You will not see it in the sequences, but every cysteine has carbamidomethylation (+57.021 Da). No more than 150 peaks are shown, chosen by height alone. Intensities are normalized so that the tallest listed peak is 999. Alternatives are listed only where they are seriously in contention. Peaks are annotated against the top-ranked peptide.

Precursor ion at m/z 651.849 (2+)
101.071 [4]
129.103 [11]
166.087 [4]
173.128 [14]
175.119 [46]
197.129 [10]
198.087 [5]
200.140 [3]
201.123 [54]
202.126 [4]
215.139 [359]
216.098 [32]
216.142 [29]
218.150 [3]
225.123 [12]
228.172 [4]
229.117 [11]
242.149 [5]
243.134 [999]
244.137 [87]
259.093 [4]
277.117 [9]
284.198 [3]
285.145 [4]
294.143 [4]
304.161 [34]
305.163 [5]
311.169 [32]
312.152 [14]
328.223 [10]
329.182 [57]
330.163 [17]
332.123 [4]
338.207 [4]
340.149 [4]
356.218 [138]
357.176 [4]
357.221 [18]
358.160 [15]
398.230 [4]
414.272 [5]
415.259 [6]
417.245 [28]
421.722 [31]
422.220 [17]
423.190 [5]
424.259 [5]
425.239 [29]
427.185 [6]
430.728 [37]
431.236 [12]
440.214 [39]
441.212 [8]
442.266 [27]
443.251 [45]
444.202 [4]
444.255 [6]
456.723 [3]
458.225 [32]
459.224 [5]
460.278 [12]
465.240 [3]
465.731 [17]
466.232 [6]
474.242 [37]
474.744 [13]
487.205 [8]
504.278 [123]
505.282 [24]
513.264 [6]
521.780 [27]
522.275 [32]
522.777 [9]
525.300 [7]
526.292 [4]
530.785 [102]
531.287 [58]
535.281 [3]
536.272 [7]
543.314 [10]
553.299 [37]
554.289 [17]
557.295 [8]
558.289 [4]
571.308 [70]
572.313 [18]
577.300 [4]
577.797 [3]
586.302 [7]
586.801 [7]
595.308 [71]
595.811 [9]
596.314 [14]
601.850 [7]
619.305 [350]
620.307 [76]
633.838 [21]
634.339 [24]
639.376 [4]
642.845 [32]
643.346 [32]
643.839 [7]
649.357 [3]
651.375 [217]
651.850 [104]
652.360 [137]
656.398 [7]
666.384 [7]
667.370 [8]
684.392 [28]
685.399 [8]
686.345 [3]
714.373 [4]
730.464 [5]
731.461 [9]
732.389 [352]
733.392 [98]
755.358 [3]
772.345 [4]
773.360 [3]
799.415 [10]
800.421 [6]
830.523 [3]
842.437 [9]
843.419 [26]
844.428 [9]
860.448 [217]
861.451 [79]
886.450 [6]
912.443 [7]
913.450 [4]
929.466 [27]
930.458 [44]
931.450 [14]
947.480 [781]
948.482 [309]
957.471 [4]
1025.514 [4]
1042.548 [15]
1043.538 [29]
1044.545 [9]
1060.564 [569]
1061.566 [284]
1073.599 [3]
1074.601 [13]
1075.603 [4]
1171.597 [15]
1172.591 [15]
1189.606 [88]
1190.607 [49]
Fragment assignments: y1 +R (175.119) | y2 +E (304.161) | y3 +L (417.245) | y4 +S (504.278) | y5 +D (619.305) | y6 +I (732.389) | y7 +Q (860.448) | y7++ (430.728) | y8 +S (947.480) | y8++ (474.242) | y9 +I (1060.564) | y9++ (530.785) | y10 +E (1189.606) | y10++ (595.308) | b2 +IE (243.134) | b3 +I (356.218) | b4 +S (443.251) | b5 +Q (571.308) | b6 +I (684.392) | b7 +D (799.415) | b8 +S (886.450) | y6-H2O (714.373) | y7-H2O (842.437) | y7-NH3 (843.419) | y7-H2O++ (421.722) | y8-H2O (929.466) | y8-NH3 (930.458) | y8-H2O++ (465.240) | y8-NH3++ (465.731) | y9-H2O (1042.548) | y9-NH3 (1043.538) | y9-H2O++ (521.780) | y9-NH3++ (522.275) | y10-H2O (1171.597) | y10-H2O++ (586.302) | b2-H2O (225.123) | b3-H2O (338.207) | b4-H2O (425.239) | b5-H2O (553.299) | b6-H2O (666.384) | b6-NH3 (667.370) | a2 (215.139) | a3 (328.223) | a5 (543.314) | a6 (656.398) | precursor-H2O++ (642.845) | precursor++ (651.850) | int IS-CO (173.128) | int SQ-H2O (198.087) | int IS (201.123) | int SQ (216.098) | int ID (229.117) | int QI (242.149) | int ISQ-H2O (311.169) | int ISQ (329.182) | int EIS (330.163) | int QID (357.176) | int ISQI (442.266) | int EISQ (458.225) | immonium Q (101.071) | int IS M+1 (202.126) | a2 M+1 (216.142) | b2 M+1 (244.137) | y2 M+1 (305.163) | b3 M+1 (357.221) | y7-H2O++ M+1 (422.220) | b4 M+1 (444.255) | int EISQ M+1 (459.224) | y8-NH3++ M+1 (466.232) | y8++ M+1 (474.744) | y4 M+1 (505.282) | y9-NH3++ M+1 (522.777) | y9++ M+1 (531.287) | b5 M+1 (572.313) | y10-H2O++ M+1 (586.801) | y10++ M+1 (595.811) | y5 M+1 (620.307) | precursor-H2O++ M+1 (643.346) | b6 M+1 (685.399) | y6 M+1 (733.392) | b7 M+1 (800.421) | y7-NH3 M+1 (844.428) | y7 M+1 (861.451) | y8 M+1 (948.482) | y9-NH3 M+1 (1044.545) | y9 M+1 (1061.566) | y10-H2O M+1 (1172.591) | y10 M+1 (1190.607)
Sequences that fit:
- IEISQIDSLER 0.99
PTMs: none; Chemical formula: C55H95N15O21; Monoisotopic mass: 1301.6827 Da; Cleavages seen: 10 of 10

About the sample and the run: Fragmentation mode: HCD. Material: synthetic peptides.